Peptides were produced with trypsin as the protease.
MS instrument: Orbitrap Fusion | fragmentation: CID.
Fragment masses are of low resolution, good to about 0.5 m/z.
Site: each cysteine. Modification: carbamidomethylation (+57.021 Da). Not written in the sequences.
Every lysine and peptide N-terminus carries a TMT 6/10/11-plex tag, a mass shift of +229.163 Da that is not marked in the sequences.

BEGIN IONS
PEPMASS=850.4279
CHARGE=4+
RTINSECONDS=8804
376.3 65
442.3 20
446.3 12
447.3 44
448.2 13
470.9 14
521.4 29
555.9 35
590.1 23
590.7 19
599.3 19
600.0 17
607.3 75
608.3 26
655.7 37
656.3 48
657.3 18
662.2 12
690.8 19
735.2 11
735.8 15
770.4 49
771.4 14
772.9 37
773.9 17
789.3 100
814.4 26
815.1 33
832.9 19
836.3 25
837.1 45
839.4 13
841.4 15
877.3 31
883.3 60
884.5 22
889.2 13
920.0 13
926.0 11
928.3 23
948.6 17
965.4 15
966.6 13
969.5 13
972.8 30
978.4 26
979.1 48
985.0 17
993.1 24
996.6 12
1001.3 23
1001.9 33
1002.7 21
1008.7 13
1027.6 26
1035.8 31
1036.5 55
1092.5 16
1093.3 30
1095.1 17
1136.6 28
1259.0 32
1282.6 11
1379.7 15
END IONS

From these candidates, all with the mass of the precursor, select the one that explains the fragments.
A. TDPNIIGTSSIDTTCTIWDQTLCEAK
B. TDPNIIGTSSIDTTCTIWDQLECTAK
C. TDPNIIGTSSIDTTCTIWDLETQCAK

Answer: C

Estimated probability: 99%
Fragment assignments: 376.3 y1; 447.3 y2; 607.3 y3; 965.4 y6; 1379.7 y9; 877.3 y12^2; 928.3 y13^2; 978.4 y14^2; 1035.8 y15^2; 1092.5 y16^2; 1259.0 y20^2; 446.3 b2; 770.4 b5; 772.9 b13^2; 1282.6 b21^2; 814.4 b14-H2O^2; 448.2 y2 M+1; 608.3 y3 M+1; 771.4 b5 M+1